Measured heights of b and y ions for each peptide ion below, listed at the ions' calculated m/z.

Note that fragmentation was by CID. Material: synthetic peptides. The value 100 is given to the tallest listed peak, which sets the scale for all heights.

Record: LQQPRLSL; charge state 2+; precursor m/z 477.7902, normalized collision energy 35
841.489 <1.0%> = y7
823.478 <4.0%> = b7
736.446 <4.0%> = b6
713.430 <100.0%> = y6
623.362 <2.0%> = b5
585.372 <68.0%> = y5
488.319 <1.0%> = y4
421.248 <8.0%> = y7²⁺
412.243 <31.0%> = b7²⁺
370.208 <25.0%> = b3
368.727 <1.0%> = b6²⁺
357.219 <2.0%> = y6²⁺
242.150 <49.0%> = b2
219.134 <3.0%> = y2

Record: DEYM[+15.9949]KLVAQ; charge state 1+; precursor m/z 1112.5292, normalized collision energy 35
997.502 <11.0%> = y8
966.460 <78.0%> = b8
895.423 <100.0%> = b7
868.460 <9.0%> = y7
796.355 <37.0%> = b6
705.396 <2.0%> = y6
683.271 <11.0%> = b5
558.361 <4.0%> = y5
555.176 <13.0%> = b4
408.140 <4.0%> = b3

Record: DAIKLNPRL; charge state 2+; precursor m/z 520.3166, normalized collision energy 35
908.531 <3.0%> = b8
853.562 <3.0%> = y7
740.478 <46.0%> = y6
655.377 <12.0%> = b6
612.383 <100.0%> = y5
541.334 <11.0%> = b5
499.299 <50.0%> = y4
462.803 <34.0%> = y8²⁺
454.769 <92.0%> = b8²⁺
428.250 <12.0%> = b4
427.285 <21.0%> = y7²⁺
385.256 <22.0%> = y3
370.742 <48.0%> = y6²⁺
300.155 <8.0%> = b3
187.071 <4.0%> = b2

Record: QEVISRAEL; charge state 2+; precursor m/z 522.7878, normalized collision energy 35
913.474 <15.9%> = b8
787.467 <25.6%> = y7
784.431 <4.9%> = b7
713.394 <3.7%> = b6
688.399 <40.2%> = y6
575.315 <100.0%> = y5
557.293 <11.0%> = b5
488.283 <13.4%> = y4
470.261 <6.1%> = b4
457.241 <74.4%> = b8²⁺
394.237 <9.8%> = y7²⁺
392.719 <3.7%> = b7²⁺
357.177 <13.4%> = b3
344.703 <8.5%> = y6²⁺
332.182 <3.7%> = y3
261.145 <3.7%> = y2
258.108 <12.2%> = b2

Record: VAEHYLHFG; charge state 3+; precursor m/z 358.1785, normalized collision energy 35
636.314 <2.0%> = y5
487.230 <100.0%> = y8²⁺
473.251 <2.0%> = y4
451.711 <23.0%> = y7²⁺
437.214 <1.0%> = b4
425.714 <10.0%> = b7²⁺
387.190 <7.0%> = y6²⁺
318.661 <5.0%> = y5²⁺
300.642 <1.0%> = b5²⁺
223.108 <4.0%> = y2
219.111 <2.0%> = b4²⁺
171.113 <4.0%> = b2

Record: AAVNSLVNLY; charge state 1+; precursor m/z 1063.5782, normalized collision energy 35
921.504 <2.0%> = y8
882.504 <100.0%> = b9
822.436 <3.0%> = y7
769.420 <10.0%> = b8
708.393 <1.0%> = y6
655.377 <13.0%> = b7
556.309 <9.0%> = b6

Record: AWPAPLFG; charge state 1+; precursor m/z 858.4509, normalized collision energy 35
783.419 <38.0%> = b7
636.350 <8.0%> = b6
601.334 <100.0%> = y6
433.245 <29.0%> = y4
426.214 <1.0%> = b4

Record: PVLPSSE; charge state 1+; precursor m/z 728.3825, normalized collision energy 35
581.329 <7.0%> = b6
532.261 <24.0%> = y5
494.297 <2.0%> = b5
419.177 <100.0%> = y4
407.265 <1.0%> = b4
322.124 <2.0%> = y3
310.213 <4.0%> = b3
235.092 <4.0%> = y2

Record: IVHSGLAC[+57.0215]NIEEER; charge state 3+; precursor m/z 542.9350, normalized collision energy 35
1065.551 <2.0%> = b10
952.467 <9.0%> = b9
949.404 <2.0%> = y7
838.424 <6.0%> = b8
789.374 <13.0%> = y6
726.843 <3.0%> = b13²⁺
707.823 <2.0%> = y12²⁺
678.393 <12.0%> = b7
675.331 <15.0%> = y5
662.322 <3.0%> = b12²⁺
639.293 <2.0%> = y11²⁺
607.356 <5.0%> = b6
597.800 <14.0%> = b11²⁺
562.247 <100.0%> = y4
533.279 <50.0%> = b10²⁺
510.724 <17.0%> = y8²⁺
494.272 <2.0%> = b5
476.737 <29.0%> = b9²⁺
475.206 <14.0%> = y7²⁺
433.204 <24.0%> = y3
419.716 <13.0%> = b8²⁺
395.190 <6.0%> = y6²⁺
350.219 <1.0%> = b3
339.700 <2.0%> = b7²⁺
338.169 <6.0%> = y5²⁺
304.162 <7.0%> = y2
175.119 <2.0%> = y1

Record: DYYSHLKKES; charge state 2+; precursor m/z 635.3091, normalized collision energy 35
1035.526 <18.0%> = b8
991.521 <13.0%> = y8
907.431 <22.0%> = b7
828.457 <28.0%> = y7
779.336 <33.0%> = b6
741.425 <18.0%> = y6
666.252 <9.0%> = b5
604.366 <22.0%> = y5
582.788 <95.0%> = b9²⁺
577.796 <100.0%> = y9²⁺
529.193 <4.0%> = b4
518.267 <15.0%> = b8²⁺
496.264 <34.0%> = y8²⁺
491.282 <16.0%> = y4
442.161 <6.0%> = b3
414.732 <6.0%> = y7²⁺
371.216 <6.0%> = y6²⁺
363.187 <18.0%> = y3
279.098 <12.0%> = b2
235.092 <2.0%> = y2

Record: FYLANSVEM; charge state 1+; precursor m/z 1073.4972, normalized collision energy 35
926.429 <4.8%> = y8
924.446 <69.0%> = b8
795.404 <100.0%> = b7
763.365 <33.3%> = y7
696.335 <23.8%> = b6
650.281 <21.4%> = y6
609.303 <21.4%> = b5
579.244 <16.7%> = y5
495.260 <11.9%> = b4
424.223 <9.5%> = b3